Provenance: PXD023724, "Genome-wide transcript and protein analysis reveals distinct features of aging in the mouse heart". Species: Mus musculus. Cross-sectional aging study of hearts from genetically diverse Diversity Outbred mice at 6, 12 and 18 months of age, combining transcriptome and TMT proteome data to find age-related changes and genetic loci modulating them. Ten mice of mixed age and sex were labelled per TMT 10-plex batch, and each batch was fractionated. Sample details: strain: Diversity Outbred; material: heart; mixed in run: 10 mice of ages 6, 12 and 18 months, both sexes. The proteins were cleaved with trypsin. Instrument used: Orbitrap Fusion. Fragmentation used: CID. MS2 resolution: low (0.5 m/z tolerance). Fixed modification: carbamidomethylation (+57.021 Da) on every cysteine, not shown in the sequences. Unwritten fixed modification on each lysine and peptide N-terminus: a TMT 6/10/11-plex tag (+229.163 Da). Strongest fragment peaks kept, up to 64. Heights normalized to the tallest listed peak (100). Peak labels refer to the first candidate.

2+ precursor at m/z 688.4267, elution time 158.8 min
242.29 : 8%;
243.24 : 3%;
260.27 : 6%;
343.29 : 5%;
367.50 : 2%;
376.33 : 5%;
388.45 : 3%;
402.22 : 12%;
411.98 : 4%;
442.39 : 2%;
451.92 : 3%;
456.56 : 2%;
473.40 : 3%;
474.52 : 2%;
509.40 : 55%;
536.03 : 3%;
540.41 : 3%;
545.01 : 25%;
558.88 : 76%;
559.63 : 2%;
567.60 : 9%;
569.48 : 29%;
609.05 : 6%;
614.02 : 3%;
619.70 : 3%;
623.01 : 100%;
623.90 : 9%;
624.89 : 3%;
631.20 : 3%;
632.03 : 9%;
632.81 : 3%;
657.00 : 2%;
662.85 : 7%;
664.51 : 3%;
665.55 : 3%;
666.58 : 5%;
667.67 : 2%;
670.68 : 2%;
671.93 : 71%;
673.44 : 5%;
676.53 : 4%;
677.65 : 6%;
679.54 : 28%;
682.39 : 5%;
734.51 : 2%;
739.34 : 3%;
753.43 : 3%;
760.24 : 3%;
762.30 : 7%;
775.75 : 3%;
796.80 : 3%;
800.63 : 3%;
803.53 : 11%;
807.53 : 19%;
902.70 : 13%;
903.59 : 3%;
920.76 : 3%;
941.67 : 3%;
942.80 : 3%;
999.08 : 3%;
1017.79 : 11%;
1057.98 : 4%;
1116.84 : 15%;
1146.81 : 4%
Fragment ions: 260.27 = y2, 807.53 = y7, 920.76 = y8, 343.29 = b1, 456.56 = b2, 569.48 = b3, 666.58 = b4, 803.53 = b5, 902.70 = b6, 1017.79 = b7, 509.40 = b7^2+, 1116.84 = b8, 558.88 = b8^2+, 623.01 = b9^2+, 242.29 = y2-18, 679.54 = prec-18^2+, 667.67 = b4 isotope
Rank 1: LILPHVDVQL
Posterior probability: 99%
Modifications: only the fixed ones
Formula: C62[13C]4H111N14[15N]O16
Calculated monoisotopic mass: 1374.8438 Da
Precursor mass error: -3.6 ppm
Matched intensity: 59%
Bonds covered: 9 of 9
Protein: Isocitrate dehydrogenase [NADP], mitochondrial (Idh2, P54071)
Organism: Mus musculus